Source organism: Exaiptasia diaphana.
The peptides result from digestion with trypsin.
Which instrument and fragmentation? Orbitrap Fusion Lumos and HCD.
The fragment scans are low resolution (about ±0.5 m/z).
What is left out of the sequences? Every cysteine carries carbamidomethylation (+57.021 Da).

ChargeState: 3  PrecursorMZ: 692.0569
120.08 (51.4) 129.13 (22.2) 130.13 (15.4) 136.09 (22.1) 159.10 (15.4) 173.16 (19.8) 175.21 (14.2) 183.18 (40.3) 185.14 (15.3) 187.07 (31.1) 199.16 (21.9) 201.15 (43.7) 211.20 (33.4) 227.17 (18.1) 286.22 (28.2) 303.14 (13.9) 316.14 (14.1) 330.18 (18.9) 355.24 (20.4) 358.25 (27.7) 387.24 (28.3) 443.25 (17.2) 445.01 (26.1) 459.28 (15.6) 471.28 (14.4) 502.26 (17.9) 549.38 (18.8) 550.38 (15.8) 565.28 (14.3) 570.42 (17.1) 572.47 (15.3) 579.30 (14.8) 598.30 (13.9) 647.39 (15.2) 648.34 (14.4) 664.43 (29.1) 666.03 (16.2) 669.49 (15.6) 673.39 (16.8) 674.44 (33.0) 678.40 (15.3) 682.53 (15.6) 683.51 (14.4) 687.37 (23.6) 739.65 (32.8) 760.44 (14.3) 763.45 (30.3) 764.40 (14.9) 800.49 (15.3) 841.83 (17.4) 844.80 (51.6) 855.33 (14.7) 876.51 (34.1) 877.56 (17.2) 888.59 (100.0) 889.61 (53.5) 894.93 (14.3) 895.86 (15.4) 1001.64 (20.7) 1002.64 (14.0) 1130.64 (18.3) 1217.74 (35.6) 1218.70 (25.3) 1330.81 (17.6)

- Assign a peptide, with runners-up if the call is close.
  #1 ADVTPIFLSEIPLLFDRK: confident

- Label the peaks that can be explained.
  - 303.14: y_2
- 565.28: y_4
- 678.40: y_5
- 888.59: y_7
- 445.01: y_7²⁺
- 1001.64: y_8
- 1130.64: y_9
- 1217.74: y_10
- 1330.81: y_11
- 666.03: y_11²⁺
- 739.65: y_12²⁺
- 844.80: y_14²⁺
- 894.93: y_15²⁺
- 187.07: b_2
- 286.22: b_3
- 387.24: b_4
- 129.13: y_1-H2O
- 579.30: b_6-H2O
- 159.10: a_2
- 120.08: immonium F
- 889.61: y_7+i
- 1002.64: y_8+i
- 1218.70: y_10+i

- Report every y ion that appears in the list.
  y2, y4, y5, y7, y8, y9, y10, y11, y12, y14 and y15.